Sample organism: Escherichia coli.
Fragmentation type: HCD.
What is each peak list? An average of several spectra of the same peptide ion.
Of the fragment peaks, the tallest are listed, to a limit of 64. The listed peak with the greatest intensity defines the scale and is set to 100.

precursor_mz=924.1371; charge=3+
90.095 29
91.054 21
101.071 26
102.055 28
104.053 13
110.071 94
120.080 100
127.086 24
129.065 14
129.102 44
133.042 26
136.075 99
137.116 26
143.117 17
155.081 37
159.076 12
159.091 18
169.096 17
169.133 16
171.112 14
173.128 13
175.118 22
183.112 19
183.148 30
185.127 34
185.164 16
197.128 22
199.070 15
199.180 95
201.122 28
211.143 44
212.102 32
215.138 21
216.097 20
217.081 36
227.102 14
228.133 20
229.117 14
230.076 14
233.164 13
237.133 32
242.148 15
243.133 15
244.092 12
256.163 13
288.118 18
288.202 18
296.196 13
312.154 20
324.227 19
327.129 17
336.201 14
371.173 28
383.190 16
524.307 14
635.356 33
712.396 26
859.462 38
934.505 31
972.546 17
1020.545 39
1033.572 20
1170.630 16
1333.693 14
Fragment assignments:
| m/z | ion |
|---|---|
| 102.055 | imm. E |
| 110.071 | imm. H |
| 136.075 | imm. Y |
| 159.076 | y2-NH3++ |
| 199.180 | a2 |
| 934.505 | y15-H2O++ |
Peptide call: LLLSEAC(+58.01)PLILDYHVALDNAR(+58.01)EK(+58.01)
Est. probability: 0.60
Not ruled out: MAWLLM(+15.99)QEISQGNREPHVLQAFR (confidence 0.10)